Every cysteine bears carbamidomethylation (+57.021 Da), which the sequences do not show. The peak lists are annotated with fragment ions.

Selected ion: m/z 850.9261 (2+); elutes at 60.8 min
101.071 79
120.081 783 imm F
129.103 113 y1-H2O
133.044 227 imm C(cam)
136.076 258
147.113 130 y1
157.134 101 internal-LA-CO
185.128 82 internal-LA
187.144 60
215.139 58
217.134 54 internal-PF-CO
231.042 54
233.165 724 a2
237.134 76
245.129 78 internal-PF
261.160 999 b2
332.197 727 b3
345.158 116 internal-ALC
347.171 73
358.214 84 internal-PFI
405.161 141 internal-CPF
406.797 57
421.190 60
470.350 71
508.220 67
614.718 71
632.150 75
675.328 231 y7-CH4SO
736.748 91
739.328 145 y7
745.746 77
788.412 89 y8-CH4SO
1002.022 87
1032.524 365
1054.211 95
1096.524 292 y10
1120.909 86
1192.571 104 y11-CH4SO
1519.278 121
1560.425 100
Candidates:
  FLALCPFIGM[Oxidation]SSDVK - very likely
Modified residues: oxidation on M10 | Molecular formula: C77H121N17O22S2 | Precursor error: +3.7 ppm | Share of listed intensity explained: 71% | Bond coverage: 5 of 14 | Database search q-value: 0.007 | Order not fixed by the main ion series: F1-L2, L4-C5, P6-I8, G9-V14

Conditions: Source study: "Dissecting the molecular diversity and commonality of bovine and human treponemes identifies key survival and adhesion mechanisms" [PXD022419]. Digestion was done with trypsin. The instrument was Q Exactive.